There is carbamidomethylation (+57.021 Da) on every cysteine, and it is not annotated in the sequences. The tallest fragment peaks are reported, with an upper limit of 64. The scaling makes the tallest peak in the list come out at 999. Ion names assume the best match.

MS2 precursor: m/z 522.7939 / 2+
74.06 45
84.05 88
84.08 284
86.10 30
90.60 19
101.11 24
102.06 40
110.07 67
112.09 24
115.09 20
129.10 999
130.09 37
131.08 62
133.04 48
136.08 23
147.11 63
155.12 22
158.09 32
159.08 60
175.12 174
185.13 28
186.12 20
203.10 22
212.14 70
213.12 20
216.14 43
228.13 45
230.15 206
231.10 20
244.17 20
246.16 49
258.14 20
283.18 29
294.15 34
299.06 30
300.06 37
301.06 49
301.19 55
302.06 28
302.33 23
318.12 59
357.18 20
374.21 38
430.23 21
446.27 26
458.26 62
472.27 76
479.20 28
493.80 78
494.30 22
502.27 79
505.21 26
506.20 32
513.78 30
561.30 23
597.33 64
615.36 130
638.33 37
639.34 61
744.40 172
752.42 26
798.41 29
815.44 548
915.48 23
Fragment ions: 815.44 -> y7; 84.08 -> imm K-NH3; 230.15 -> b2; 175.12 -> y1; 744.40 -> y6; 615.36 -> y5; 84.05 -> imm E-H2O; 502.27 -> y4; 472.27 -> y8++; 212.14 -> b2-H2O; 301.19 -> b3; 246.16 -> y2; 74.06 -> a1; 102.06 -> imm E; 374.21 -> y3; 158.09 -> y1-NH3; 513.78 -> p-H2O++; 86.10 -> imm L/I; 798.41 -> y7-NH3; 283.18 -> b3-H2O; 112.09 -> imm R-NH3; 101.11 -> imm K; 430.23 -> b4; 213.12 -> b2-NH3
ID: TKAELQQAR (99%)
Elemental formula: C43H77N15O15 | Error: +0.9 ppm | Cleavages seen: 8 of 8

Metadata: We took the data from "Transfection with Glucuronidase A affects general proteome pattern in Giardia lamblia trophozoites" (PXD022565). Organism(s): Giardia duodenalis assemblage B. Recorded for this sample: strain: WBC6; material: trophozoites; genotype: wild type (untransfected); medium: modified TYI-S-33. Protein cleavage by trypsin. Spectra were acquired by HCD fragmentation; the instrument was Q Exactive HF.